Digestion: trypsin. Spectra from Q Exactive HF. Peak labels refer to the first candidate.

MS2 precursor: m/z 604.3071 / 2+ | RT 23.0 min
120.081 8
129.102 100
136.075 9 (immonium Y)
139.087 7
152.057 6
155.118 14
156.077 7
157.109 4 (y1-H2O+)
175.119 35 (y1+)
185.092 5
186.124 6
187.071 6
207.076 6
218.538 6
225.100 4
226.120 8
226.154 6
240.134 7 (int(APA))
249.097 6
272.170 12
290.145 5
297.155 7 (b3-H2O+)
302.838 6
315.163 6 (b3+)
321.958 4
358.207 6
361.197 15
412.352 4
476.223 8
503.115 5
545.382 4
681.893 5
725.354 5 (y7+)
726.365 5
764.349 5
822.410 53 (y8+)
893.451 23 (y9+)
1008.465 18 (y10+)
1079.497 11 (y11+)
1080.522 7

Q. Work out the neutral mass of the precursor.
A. Neutral mass: 1206.600 Da; formula: (m/z − 1.00728) × 2.

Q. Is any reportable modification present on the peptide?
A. No, none.

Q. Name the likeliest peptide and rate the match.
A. KADAPAGSYTAR
Chance of being right: 0.99